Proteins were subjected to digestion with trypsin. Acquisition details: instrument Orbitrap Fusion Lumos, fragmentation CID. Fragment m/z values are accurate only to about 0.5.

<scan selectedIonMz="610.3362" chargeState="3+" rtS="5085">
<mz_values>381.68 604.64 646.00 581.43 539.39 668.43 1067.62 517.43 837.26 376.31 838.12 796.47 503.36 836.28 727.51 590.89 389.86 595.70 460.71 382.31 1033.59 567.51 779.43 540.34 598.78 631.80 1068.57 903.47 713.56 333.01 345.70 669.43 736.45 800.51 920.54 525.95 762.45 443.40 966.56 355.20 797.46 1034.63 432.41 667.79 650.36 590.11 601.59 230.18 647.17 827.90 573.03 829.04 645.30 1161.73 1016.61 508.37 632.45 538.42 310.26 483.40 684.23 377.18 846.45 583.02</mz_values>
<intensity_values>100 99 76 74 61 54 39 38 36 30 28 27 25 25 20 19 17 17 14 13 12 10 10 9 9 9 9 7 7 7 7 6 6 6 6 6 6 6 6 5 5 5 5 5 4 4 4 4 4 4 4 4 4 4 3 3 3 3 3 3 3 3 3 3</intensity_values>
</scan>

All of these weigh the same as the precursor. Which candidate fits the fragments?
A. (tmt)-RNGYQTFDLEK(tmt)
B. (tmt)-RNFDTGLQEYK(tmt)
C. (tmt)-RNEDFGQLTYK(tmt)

B
Count of matched b and y ions: 2 for A, 19 for B and 7 for C.

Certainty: high
Interpreted peaks: 376.31 (y1), 377.18 (y1 13C), 381.68 (b4(2+)), 432.41 (b5(2+)), 460.71 (b6(2+)), 483.40 (b2-NH3), 517.43 (b7(2+)), 539.39 (y2), 540.34 (y2 13C), 581.43 (b8(2+)), 604.64 (prec-H2O(3+)), 646.00 (b9(2+)), 650.36 (y3-H2O), 668.43 (y3), 669.43 (y3 13C), 727.51 (b10(2+)), 762.45 (b4), 779.43 (y4-NH3), 796.47 (y4), 797.46 (y4 13C), 846.45 (b5-NH3), 903.47 (b6-NH3), 920.54 (b6), 966.56 (y6), 1016.61 (b7-NH3), 1033.59 (b7), 1034.63 (b7 13C), 1067.62 (y7), 1068.57 (y7 13C), 1161.73 (b8)